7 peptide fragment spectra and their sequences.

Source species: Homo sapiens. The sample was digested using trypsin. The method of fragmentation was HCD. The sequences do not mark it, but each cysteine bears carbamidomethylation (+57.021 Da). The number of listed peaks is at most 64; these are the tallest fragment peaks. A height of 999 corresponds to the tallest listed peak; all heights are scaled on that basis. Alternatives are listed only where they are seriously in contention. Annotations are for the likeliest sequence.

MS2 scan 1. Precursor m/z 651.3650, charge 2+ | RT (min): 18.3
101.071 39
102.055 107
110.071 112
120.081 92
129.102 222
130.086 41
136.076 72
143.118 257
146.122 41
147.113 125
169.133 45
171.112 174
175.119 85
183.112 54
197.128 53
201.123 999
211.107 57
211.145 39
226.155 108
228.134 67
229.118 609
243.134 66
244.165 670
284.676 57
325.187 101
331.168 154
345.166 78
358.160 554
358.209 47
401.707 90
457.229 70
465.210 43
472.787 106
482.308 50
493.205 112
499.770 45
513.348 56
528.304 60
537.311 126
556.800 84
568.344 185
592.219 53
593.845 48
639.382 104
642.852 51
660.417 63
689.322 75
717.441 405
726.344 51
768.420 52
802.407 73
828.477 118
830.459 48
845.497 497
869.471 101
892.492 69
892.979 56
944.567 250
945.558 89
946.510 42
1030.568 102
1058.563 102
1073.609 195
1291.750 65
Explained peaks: {"147.113": "y1 +K", "244.165": "y2 +P", "513.348": "y4 +RI", "660.417": "y5 +F", "717.441": "y6 +G", "845.497": "y7 +Q", "944.567": "y8 +V", "472.787": "y8(2+)", "1073.609": "y9 +E", "537.311": "y9(2+)", "593.845": "y10(2+) +I", "229.118": "b2 +DI", "358.160": "b3 +E", "457.229": "b4 +V", "1058.563": "b9", "129.102": "y1-H2O", "130.086": "y1-NH3", "226.155": "y2-H2O", "828.477": "y7-NH3", "528.304": "y9-H2O(2+)", "211.107": "b2-H2O", "201.123": "a2", "1030.568": "a9", "642.852": "precursor-NH3(2+)", "211.145": "internal-IP", "228.134": "internal-VQ", "243.134": "internal-IE", "101.071": "immonium Q", "102.055": "immonium E", "120.081": "immonium F"}
Candidates:
  DIEVQGFRIPK - 0.99

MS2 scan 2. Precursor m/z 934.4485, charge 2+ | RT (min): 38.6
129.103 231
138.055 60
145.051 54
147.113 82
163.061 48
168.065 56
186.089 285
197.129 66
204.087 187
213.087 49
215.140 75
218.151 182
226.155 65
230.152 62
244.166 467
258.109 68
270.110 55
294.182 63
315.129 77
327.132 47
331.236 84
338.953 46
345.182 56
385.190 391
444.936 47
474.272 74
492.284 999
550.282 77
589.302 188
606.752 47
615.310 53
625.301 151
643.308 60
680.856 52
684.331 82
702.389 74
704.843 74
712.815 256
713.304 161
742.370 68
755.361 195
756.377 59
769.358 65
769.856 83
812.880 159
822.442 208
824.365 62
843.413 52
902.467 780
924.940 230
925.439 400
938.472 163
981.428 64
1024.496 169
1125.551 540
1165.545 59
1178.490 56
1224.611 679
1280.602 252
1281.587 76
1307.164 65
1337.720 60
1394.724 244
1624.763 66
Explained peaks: {"147.113": "y1 +K", "294.182": "y2 +F", "492.284": "y4 +PT", "822.442": "y8", "1024.496": "y10 +SD", "1125.551": "y11 +T", "1224.611": "y12 +V", "1337.720": "y13 +I", "1394.724": "y14 +G", "186.089": "b2 +GQ", "315.129": "b3 +E", "643.308": "b7", "742.370": "b8 +V", "843.413": "b9 +T", "129.103": "y1-H2O", "474.272": "y4-H2O", "625.301": "b7-H2O", "615.310": "a7", "924.940": "precursor-H2O(2+)", "925.439": "precursor-NH3(2+)", "197.129": "internal-VP", "258.109": "internal-QE"}
Candidates:
  GQESAGIVTSDGSSVPTFK via the M+1 peak - 0.90

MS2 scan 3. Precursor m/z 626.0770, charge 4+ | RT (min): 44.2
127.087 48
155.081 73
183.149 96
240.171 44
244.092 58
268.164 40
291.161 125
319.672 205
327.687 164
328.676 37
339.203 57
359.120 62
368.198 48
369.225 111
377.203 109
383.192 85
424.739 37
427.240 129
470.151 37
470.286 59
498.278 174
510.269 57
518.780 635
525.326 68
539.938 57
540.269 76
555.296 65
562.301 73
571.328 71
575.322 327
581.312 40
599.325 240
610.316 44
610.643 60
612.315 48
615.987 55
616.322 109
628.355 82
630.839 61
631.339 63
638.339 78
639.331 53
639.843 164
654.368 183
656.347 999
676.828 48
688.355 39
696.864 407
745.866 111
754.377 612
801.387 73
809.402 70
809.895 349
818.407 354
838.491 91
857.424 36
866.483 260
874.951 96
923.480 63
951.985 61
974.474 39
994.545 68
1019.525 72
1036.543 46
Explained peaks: {"369.225": "y3 +PPR", "525.326": "y4 +R", "654.368": "y5 +E", "327.687": "y5(2+)", "1036.543": "y9", "518.780": "y9(2+)", "575.322": "y10(2+) +L", "639.843": "y11(2+) +E", "696.864": "y12(2+) +N", "754.377": "y13(2+) +D", "818.407": "y14(2+) +Q", "874.951": "y15(2+) +L", "923.480": "y16(2+) +P", "615.987": "y16(3+)", "951.985": "y17(2+) +G", "427.240": "b4", "498.278": "b5 +A", "599.325": "b6 +T", "656.347": "b7 +G", "328.676": "b7(2+)", "377.203": "b8(2+) +P", "866.483": "b9 +L", "994.545": "b10 +Q", "612.315": "b12(2+) +DN", "676.828": "b13(2+) +E", "1019.525": "y9-NH3", "510.269": "y9-NH3(2+)", "630.839": "y11-H2O(2+)", "688.355": "y12-NH3(2+)", "745.866": "y13-NH3(2+)", "809.402": "y14-H2O(2+)", "809.895": "y14-NH3(2+)", "581.312": "b6-H2O", "291.161": "b6-H2O(2+)", "638.339": "b7-H2O", "319.672": "b7-H2O(2+)", "368.198": "b8-H2O(2+)", "424.739": "b9-H2O(2+)", "470.286": "a5", "571.328": "a6", "628.355": "a7", "838.491": "a9", "127.087": "internal-GP-CO", "155.081": "internal-GP", "244.092": "internal-QD", "268.164": "internal-GPL", "339.203": "internal-PLQ", "359.120": "internal-DNE", "383.192": "internal-PGLD", "616.322": "y16(3+) M+1", "631.339": "y11-H2O(2+) M+1"}
Candidates:
  RAAQATGPLQDNELPGLDERPPR - 0.99

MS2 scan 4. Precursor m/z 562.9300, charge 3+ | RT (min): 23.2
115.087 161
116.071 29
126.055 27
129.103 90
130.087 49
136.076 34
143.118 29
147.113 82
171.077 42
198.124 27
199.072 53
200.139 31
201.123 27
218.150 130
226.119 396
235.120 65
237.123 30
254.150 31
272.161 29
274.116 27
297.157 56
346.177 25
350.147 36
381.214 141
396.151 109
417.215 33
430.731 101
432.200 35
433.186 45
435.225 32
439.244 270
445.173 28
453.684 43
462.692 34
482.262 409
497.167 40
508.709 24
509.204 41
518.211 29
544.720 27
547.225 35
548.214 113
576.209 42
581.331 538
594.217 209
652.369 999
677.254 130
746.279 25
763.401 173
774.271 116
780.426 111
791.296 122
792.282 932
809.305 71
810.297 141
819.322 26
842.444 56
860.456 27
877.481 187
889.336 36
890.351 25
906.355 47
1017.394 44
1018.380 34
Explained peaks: {"147.113": "y1 +K", "218.150": "y2 +A", "381.214": "y3 +Y", "482.262": "y4 +T", "581.331": "y5 +V", "652.369": "y6 +A", "780.426": "y7 +Q", "877.481": "y8 +P", "439.244": "y8(2+)", "809.305": "b7", "906.355": "b8 +P", "453.684": "b8(2+)", "129.103": "y1-H2O", "130.087": "y1-NH3", "200.139": "y2-H2O", "201.123": "y2-NH3", "763.401": "y7-NH3", "860.456": "y8-NH3", "430.731": "y8-NH3(2+)", "199.072": "b2-NH3", "432.200": "b4-H2O", "433.186": "b4-NH3", "547.225": "b5-H2O", "548.214": "b5-NH3", "274.116": "b5-H2O(2+)", "677.254": "b6-NH3", "791.296": "b7-H2O", "792.282": "b7-NH3", "396.151": "b7-H2O(2+)", "889.336": "b8-NH3", "445.173": "b8-NH3(2+)", "1017.394": "b9-NH3", "508.709": "b9-H2O(2+)", "509.204": "b9-NH3(2+)", "544.720": "b10-NH3(2+)", "198.124": "internal-PQ-CO", "226.119": "internal-PQ", "235.120": "internal-PH", "254.150": "internal-AVT-H2O", "272.161": "internal-AVT", "297.157": "internal-PQA", "350.147": "internal-PHD", "435.225": "internal-AVTY", "497.167": "internal-HDED", "594.217": "internal-PHDED", "136.076": "immonium Y"}
Candidates:
  QSPHDEDPQAVTYAK via the M+1 peak - 0.90

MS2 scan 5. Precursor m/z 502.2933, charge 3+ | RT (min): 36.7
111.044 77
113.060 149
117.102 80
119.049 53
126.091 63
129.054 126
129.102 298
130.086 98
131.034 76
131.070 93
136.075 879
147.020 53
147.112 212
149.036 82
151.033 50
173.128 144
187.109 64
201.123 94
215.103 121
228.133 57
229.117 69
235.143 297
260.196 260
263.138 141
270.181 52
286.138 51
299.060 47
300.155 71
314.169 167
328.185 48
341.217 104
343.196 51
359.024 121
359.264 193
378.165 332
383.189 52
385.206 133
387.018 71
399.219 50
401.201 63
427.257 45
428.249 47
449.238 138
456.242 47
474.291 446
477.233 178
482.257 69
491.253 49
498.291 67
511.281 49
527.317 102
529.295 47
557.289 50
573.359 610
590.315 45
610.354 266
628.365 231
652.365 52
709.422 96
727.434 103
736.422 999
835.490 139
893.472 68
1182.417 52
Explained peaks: {"147.112": "y1 +K", "260.196": "y2 +L", "359.264": "y3 +V", "474.291": "y4 +D", "573.359": "y5 +V", "736.422": "y6 +Y", "835.490": "y7 +V", "270.181": "b2 +[Acetyl]-VK", "385.206": "b3 +D", "498.291": "b4 +L", "129.102": "y1-H2O", "130.086": "y1-NH3", "652.365": "b6-H2O", "173.128": "internal-TV-CO", "187.109": "internal-VD-CO", "201.123": "internal-TV", "215.103": "internal-VD", "229.117": "internal-DL", "235.143": "internal-VY-CO", "263.138": "internal-VY", "300.155": "internal-DLA", "314.169": "internal-VDV", "328.185": "internal-DVL", "378.165": "internal-YVD", "401.201": "internal-DLAT", "428.249": "internal-KDLA", "477.233": "internal-VYVD", "136.075": "immonium Y"}
Candidates:
  [Acetyl]-VKDLATVYVDVLK - 0.99

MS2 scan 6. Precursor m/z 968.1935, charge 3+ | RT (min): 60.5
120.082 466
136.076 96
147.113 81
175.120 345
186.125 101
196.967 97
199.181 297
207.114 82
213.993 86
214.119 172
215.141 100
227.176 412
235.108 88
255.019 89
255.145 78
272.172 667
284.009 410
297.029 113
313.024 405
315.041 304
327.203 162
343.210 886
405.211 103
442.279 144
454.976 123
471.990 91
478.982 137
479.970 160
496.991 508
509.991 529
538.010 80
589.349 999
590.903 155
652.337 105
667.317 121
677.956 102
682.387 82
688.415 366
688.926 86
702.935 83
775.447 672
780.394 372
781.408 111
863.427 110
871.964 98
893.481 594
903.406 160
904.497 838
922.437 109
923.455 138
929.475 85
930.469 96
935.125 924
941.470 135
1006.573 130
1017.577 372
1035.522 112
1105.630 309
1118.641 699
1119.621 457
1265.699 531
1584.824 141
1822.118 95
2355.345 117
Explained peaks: {"175.120": "y1 +R", "272.172": "y2 +P", "343.210": "y3 +A", "442.279": "y4 +V", "589.349": "y5 +F", "688.415": "y6 +V", "775.447": "y7 +S", "904.497": "y8 +E", "1017.577": "y9 +L", "1118.641": "y10 +T", "1265.699": "y11 +F", "227.176": "b2 +II", "652.337": "b5 +YFD", "780.394": "b6 +Q", "893.481": "b7 +I", "1006.573": "b8 +L", "1105.630": "b9 +V", "255.145": "y2-NH3", "199.181": "a2", "186.125": "internal-VN-CO", "214.119": "internal-VN", "215.141": "internal-TL", "327.203": "internal-LVN", "120.082": "immonium F", "136.076": "immonium Y"}
Candidates:
  IIYFDQILVNVGNFFTLESVFVAPR via the M+1 peak - 0.85
  IIYFDQILVNVGN[Deamidated]FFTLESVFVAPR - 0.05
Either deamidation, or the instrument picked a heavier isotope.

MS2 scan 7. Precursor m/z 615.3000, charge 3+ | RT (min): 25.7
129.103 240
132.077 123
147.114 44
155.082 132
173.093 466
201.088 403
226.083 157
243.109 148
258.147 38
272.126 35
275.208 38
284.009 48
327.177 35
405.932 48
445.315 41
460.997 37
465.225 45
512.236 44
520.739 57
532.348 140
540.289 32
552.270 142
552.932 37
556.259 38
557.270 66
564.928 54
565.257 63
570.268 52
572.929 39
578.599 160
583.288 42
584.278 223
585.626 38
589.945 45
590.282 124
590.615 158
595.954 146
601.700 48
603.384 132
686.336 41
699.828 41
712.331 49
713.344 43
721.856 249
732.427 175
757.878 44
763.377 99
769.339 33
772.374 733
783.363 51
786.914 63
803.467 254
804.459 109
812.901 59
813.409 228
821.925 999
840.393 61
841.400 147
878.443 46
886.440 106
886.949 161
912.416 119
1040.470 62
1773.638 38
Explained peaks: {"147.114": "y1 +K", "275.208": "y2 +K", "445.315": "y4 +GL", "532.348": "y5 +S", "603.384": "y6 +A", "732.427": "y7 +E", "803.467": "y8 +A", "821.925": "y15(2+)", "886.440": "y16(2+) +E", "201.088": "b2 +AE", "272.126": "b3 +A", "557.270": "b5 +ER", "783.363": "b7 +PE", "912.416": "b8 +E", "1040.470": "b9 +Q", "520.739": "b9(2+)", "556.259": "b10(2+) +A", "129.103": "y1-H2O", "813.409": "y15-NH3(2+)", "840.393": "b16-NH3(2+)", "173.093": "a2", "258.147": "internal-SGL", "886.949": "y16(2+) M+1"}
Candidates:
  AEAERPEEQAEASGLKK via the M+1 peak - 0.90